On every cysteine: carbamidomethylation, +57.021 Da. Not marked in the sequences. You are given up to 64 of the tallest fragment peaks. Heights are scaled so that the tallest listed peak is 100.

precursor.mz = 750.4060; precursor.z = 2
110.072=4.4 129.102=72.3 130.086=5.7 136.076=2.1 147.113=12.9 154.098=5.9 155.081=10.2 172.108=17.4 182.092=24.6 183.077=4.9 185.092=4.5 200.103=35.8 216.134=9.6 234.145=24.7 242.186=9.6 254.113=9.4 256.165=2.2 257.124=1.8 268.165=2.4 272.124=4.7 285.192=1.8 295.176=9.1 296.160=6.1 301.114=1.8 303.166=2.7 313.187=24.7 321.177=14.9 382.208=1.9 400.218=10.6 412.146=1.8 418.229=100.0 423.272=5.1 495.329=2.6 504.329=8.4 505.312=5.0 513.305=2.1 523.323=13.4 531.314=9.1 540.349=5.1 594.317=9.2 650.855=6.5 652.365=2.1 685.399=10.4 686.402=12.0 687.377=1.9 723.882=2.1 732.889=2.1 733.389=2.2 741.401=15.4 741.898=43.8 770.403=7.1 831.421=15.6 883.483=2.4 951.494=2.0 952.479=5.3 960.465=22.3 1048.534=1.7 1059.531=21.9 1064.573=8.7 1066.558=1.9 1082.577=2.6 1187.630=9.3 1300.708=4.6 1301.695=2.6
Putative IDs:
#1 QAIKVEGNELPSSK [99%]
Modified residues: none | Mass error: -1.1 ppm | Matched intensity: 87% | Backbone bonds with an ion: 10 of 13 | Precursor neutral mass: 1498.797 Da | Stretches of unproven order: Q1-A2, G7-E9
Assignments: y1-H2O (129.102) | y1-NH3 (130.086) | y1 (147.113) | a2 (172.108) | b2-H2O (182.092) | b2-NH3 (183.077) | PS internal (185.092) | b2 (200.103) | y2-H2O (216.134) | y2 (234.145) | IK internal (242.186) | PSS-H2O internal (254.113) | PSS internal (272.124) | a3 (285.192) | b3-H2O (295.176) | b3-NH3 (296.160) | EGN internal (301.114) | y3-H2O (303.166) | b3 (313.187) | y3 (321.177) | y4-H2O (400.218) | y4 (418.229) | b4-H2O (423.272) | y5-H2O (513.305) | b5-NH3 (523.323) | y5 (531.314) | b5 (540.349) | y11++ (594.317) | y12++ (650.855) | b6-NH3 (652.365) | precursor-H2O++ (741.401) | precursor-NH3++ (741.898) | y8 (831.421) | b9-H2O (951.494) | b9-NH3 (952.479) | y9 (960.465) | y10 (1059.531) | b10-H2O (1064.573) | b10 (1082.577) | y11 (1187.630) | y12 (1300.708)

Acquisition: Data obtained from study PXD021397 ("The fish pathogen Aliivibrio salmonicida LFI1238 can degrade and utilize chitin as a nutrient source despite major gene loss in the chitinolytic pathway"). Species sampled: Aliivibrio salmonicida LFI1238. The sample: strain: LFI1238; medium: minimal medium with 1% beta-chitin as sole carbon source; time: mid-exponential phase. Digestion enzyme: trypsin. For these measurements the instrument was Q Exactive and fragmentation was done by HCD.